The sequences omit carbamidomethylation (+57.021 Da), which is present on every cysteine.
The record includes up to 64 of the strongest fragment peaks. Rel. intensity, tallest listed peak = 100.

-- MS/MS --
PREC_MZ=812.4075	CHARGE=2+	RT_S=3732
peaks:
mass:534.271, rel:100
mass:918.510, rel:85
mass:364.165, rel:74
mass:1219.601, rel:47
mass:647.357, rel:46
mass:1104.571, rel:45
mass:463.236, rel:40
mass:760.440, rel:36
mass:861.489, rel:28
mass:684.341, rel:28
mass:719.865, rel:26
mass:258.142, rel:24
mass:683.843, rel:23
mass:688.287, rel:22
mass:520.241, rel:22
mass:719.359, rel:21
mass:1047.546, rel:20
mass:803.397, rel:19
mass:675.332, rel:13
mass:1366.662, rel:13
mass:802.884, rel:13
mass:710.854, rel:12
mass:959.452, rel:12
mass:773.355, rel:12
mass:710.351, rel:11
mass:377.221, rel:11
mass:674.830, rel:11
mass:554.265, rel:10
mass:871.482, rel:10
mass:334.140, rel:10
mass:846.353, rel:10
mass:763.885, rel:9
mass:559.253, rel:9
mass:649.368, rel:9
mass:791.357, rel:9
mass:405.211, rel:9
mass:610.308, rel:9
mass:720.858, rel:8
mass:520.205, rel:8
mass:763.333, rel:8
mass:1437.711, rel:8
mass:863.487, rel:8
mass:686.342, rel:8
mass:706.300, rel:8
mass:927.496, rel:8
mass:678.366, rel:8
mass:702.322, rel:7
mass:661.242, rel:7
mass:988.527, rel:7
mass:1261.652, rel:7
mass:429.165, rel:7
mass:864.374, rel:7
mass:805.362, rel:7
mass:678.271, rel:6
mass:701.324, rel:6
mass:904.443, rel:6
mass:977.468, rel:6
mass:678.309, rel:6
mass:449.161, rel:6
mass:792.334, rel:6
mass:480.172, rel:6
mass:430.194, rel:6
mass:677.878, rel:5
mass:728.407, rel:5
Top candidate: SVAFDSEGALIAVGCK
Certainty: 0.99
Modified residues: only the fixed ones
Theoretical neutral mass: 1622.7974 Da
Matched intensity: 64%
Cleavages seen: 9 of 15
Precursor neutral mass: 1622.800 Da
Order not shown by the fragments: S1-V2, S6-A9, G14-K16
Annotated peaks:
y5 534.27
y3 364.17
y12 1219.60
y6 647.36
y11 1104.57
y4 463.24
y7 760.44
y13²⁺ M+1 684.34
y14²⁺ M+1 719.87
b3 258.14
y13²⁺ 683.84
b5 520.24
y14²⁺ 719.36
p-H2O²⁺ 803.40
y13-NH3²⁺ 675.33
y13 1366.66
y14-NH3²⁺ 710.85
b10-H2O 959.45
y14-H2O²⁺ 710.35
a4 377.22
y13-H2O²⁺ 674.83
y9-NH3 871.48
internal AFD 334.14
b9-H2O 846.35
b4 405.21
y12²⁺ 610.31
y14 1437.71
b9 864.37
b10 977.47

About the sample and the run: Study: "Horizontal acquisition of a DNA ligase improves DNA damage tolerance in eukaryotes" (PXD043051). Organism(s): Adineta vaga. Recorded for this sample: material: whole animal soluble protein extract. enzyme=trypsin. Analysis was carried out on timsTOF Pro.